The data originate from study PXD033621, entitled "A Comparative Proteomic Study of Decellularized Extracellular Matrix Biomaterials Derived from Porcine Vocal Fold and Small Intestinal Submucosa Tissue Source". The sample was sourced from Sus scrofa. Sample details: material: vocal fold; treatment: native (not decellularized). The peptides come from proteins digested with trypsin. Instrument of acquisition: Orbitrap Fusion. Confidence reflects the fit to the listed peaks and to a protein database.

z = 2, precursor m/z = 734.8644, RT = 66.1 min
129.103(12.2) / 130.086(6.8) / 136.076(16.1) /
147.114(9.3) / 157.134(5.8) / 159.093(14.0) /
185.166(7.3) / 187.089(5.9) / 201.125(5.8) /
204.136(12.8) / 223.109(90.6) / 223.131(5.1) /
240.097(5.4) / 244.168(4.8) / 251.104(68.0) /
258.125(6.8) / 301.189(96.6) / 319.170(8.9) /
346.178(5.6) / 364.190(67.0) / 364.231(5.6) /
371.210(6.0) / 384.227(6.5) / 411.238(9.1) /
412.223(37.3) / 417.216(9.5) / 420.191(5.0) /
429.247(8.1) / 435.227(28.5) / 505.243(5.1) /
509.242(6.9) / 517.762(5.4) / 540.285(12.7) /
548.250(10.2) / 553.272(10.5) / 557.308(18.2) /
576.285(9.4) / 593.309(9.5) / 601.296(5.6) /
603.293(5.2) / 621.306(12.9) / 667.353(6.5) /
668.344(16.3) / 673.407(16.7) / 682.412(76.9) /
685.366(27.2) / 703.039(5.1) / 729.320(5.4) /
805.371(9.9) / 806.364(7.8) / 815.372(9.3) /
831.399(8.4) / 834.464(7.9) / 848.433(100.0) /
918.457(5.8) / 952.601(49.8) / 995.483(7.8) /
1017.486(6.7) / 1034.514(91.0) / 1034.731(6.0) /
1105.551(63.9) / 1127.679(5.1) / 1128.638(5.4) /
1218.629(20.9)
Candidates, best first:
1) SYLAWYQQQPGK [99%]
Modified residues: none; Formula: C69H97N17O19; Monoisotopic mass: 1467.7147 Da; Precursor mass error: -0.3 ppm; Explained intensity: 75%; Cleavages seen: 10 of 11; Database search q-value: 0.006; Measured neutral mass: 1467.714 Da; Specificity: one end was not made by the enzyme; Residues the ladder does not order: S1-Y2
Peak annotations: 129.103 y1-H2O+; 130.086 y1-NH3+; 136.076 imm. Y; 147.114 y1+; 159.093 imm. W; 204.136 y2+; 223.109 a2+; 251.104 b2+; 258.125 int AW; 301.189 y3+; 346.178 b3-H2O+; 364.190 b3+; 371.210 int LAW; 411.238 y4-H2O+; 412.223 y4-NH3+; 417.216 b4-H2O+; 420.191 int YQQ; 429.247 y4+; 435.227 b4+; 509.242 y8-NH3++; 517.762 y8++; 540.285 y5-NH3+; 548.250 int YQQQ; 553.272 y9++; 557.308 y5+; 593.309 a5+; 603.293 b5-H2O+; 621.306 b5+; 668.344 y6-NH3+; 685.366 y6+; 831.399 y7-NH3+; 848.433 y7+; 1017.486 y8-NH3+; 1034.514 y8+; 1105.551 y9+; 1218.629 y10+